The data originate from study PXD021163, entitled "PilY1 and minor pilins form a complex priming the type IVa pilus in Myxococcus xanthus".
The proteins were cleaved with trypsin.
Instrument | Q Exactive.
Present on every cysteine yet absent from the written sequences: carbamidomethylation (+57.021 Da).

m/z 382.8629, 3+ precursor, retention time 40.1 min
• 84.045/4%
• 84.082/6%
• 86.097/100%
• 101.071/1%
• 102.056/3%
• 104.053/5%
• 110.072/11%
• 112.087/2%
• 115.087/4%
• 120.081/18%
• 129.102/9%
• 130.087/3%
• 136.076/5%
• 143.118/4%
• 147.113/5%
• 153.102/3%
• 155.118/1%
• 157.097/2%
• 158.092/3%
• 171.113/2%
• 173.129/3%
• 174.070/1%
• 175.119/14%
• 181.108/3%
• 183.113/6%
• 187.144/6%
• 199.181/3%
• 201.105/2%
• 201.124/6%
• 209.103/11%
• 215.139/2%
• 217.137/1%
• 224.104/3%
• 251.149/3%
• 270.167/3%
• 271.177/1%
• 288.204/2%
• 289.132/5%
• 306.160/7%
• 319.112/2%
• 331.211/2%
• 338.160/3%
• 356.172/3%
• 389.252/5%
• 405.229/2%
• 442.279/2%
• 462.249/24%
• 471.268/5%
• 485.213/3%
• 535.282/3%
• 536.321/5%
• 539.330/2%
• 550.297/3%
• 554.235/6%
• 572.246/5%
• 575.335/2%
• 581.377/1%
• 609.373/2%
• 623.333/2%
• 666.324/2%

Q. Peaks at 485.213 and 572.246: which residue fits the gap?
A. Peak-to-peak difference 87.033; matches serine (S), residue mass 87.032.

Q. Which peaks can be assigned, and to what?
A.
84.045,imm E-H2O
86.097,imm L/I
102.056,imm E
104.053,imm M
110.072,imm H
112.087,imm R-NH3
120.081,imm F
129.102,internal-GV-CO
143.118,internal-LG-CO
157.097,internal-GV
158.092,y1-NH3
171.113,internal-LG
173.129,internal-SL-CO
175.119,y1
181.108,a2
183.113,internal-SL-H2O
201.124,internal-SL
209.103,b2
289.132,y2-NH3
306.160,y2
338.160,b3-H2O
356.172,b3
405.229,y3
462.249,y4
485.213,b4
554.235,b5-H2O
572.246,b5
575.335,y5

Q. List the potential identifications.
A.
- HAFESLGVMR - high

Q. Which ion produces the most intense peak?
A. What appears at m/z 86.097 is imm L/I, namely the immonium ion of leucine or isoleucine.

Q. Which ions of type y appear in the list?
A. y1, y2, y3, y4 and y5.